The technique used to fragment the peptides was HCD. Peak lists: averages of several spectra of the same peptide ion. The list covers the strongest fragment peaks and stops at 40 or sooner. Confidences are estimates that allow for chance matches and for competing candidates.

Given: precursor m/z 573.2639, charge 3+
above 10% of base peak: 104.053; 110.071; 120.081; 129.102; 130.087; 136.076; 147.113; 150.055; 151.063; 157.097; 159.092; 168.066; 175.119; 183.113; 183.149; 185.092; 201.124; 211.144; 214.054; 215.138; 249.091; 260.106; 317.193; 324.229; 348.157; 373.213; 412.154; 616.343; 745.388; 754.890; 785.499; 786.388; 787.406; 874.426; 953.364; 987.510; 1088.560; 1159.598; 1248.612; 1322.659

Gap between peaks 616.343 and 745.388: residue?
The two peaks differ by 129.045; this matches glutamate (E), residue mass 129.043.

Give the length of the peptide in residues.
Residues: 15.

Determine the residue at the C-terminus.
Arginine, written R.

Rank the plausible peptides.
M(ox)TM(ox)YATLEEAIDAAR
Probability correct: 99%

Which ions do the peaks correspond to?
104.053 imm M, 136.076 imm Y, 175.119 y1, 185.092 b2-CH4SO, 215.138 int(TL), 249.091 b2, 317.193 y3, 412.154 int(TM(ox)Y), 616.343 y6, 745.388 y7, 874.426 y8, 987.510 y9, 1088.560 y10, 1159.598 y11, 1322.659 y12

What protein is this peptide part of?
Acidic protein MsyB (msyB, P25738), residues 1 to 15.

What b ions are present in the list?
b2.

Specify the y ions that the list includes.
y1, y3, y6, y7, y8, y9, y10, y11 and y12.

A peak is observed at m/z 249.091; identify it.
The ion observed at m/z 249.091 is b2. It represents the first 2 residues (MT), charge 1+.